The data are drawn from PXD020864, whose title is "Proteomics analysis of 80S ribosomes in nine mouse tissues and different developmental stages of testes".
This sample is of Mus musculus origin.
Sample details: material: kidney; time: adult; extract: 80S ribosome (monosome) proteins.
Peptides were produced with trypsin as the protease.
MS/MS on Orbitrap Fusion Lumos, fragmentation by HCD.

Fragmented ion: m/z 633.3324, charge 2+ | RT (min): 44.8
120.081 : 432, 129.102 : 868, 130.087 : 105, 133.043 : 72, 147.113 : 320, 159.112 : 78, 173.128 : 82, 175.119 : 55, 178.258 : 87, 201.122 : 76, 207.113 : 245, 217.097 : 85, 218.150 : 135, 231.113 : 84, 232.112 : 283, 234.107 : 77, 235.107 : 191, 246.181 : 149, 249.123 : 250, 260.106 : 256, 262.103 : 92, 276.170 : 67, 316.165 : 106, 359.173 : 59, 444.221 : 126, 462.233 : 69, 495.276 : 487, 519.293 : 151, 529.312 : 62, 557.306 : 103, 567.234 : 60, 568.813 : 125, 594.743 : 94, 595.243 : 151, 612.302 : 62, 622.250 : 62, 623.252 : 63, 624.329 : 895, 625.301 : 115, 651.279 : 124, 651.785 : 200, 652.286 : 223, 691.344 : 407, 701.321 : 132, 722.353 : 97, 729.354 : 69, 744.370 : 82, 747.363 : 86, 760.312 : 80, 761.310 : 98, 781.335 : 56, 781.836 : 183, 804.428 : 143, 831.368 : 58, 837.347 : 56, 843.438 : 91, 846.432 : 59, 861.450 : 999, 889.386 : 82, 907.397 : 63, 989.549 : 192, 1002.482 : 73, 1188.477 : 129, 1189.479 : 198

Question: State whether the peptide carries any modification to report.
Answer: Yes, namely carbamidomethylation on C8.

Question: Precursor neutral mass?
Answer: Neutral mass = 2 × (m/z − 1.00728) = 1264.650 Da.

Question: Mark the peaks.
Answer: 120.081 (imm F) | 129.102 (y(1)-H2O) | 130.087 (y(1)-NH3) | 133.043 (imm C(cam)) | 147.113 (y(1)) | 246.181 (y(2)) | 249.123 (a(2)) | 276.170 (FK internal) | 444.221 (b(4)-H2O) | 462.233 (b(4)) | 495.276 (y(9)++) | 519.293 (y(4)) | 557.306 (b(5)-H2O) | 568.813 (y(10)++) | 624.329 (parent-H2O++) | 691.344 (y(6)) | 729.354 (b(7)-H2O) | 747.363 (b(7)) | 804.428 (y(7)) | 843.438 (y(8)-H2O) | 861.450 (y(8)) | 889.386 (b(8)-H2O) | 907.397 (b(8)) | 989.549 (y(9)) | 1002.482 (b(9)-H2O)

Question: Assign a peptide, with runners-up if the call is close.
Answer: EFKGLGDC[Carbamidomethyl]LVK
Chance of being right: 99%

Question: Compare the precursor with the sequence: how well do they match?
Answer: Theory gives m/z 633.3316; the error is then +1.3 ppm.

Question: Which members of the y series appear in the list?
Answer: y1, y2, y4, y6, y7, y8, y9 and y10.

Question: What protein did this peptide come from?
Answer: ADP/ATP translocase 2 (Slc25a5, P51881), residues 153 to 163.